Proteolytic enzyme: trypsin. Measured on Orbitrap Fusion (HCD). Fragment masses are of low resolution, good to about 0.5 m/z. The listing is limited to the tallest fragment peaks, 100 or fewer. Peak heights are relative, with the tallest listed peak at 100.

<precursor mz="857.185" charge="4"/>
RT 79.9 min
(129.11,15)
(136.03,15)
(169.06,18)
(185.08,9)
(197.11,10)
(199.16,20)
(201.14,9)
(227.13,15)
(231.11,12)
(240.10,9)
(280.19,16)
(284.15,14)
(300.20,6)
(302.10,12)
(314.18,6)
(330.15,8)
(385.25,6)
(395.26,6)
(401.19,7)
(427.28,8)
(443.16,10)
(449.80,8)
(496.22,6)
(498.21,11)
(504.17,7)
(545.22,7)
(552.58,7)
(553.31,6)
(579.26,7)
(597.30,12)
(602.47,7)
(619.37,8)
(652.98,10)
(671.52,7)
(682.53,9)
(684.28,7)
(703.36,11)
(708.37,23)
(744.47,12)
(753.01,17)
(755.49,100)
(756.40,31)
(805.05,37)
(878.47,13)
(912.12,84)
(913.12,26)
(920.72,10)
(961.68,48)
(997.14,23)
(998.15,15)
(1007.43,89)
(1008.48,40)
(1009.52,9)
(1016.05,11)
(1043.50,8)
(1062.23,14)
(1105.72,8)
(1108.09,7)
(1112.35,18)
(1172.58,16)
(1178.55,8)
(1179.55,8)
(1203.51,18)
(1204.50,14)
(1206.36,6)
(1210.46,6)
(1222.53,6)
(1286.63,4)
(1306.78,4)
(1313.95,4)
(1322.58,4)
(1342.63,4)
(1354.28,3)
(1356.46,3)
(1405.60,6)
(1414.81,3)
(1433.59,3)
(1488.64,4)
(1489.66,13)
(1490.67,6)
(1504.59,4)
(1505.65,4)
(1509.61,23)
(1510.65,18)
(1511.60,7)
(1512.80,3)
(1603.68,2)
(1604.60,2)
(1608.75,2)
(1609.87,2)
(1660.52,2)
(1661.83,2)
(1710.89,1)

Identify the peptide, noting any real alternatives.
KTAEDYLGEPVTEAVITVPAYFNDAQRQATK
Assignment confidence: 0.99

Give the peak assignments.
y1-H2O 129.11, immonium Y 136.03, y2-NH3 231.11, b3-NH3 284.15, y3-NH3 or y5 2+ 302.10, b9 2+ 504.17, b5 545.22, b12 2+ 652.98, y11 2+ 671.52, b6 708.37, b14 2+ 753.01, y13 2+ 755.49, y14 2+ 805.05, b8 878.47, y16 2+ 912.12, y17 2+ 961.68, y18 2+ 997.14, b9 or b19 2+ 1007.43, y20 2+ 1112.35, y10 1178.55, y10 M+1 1179.55, b11 1203.51, b11 M+1 1204.50, b12-H2O 1286.63, a13 1405.60, b13 1433.59, b14 1504.59, b14 M+1 1505.65, y13 1509.61, y13 M+1 1510.65, b15 1603.68, b15 M+1 1604.60, y14 1608.75, y14 M+1 1609.87

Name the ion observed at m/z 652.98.
The peak at m/z 652.98 is assigned to b12 2+, which represents the first 12 residues (KTAEDYLGEPVT), charge 2+.

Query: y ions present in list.
y10, y11, y13, y14, y16, y17, y18 and y20.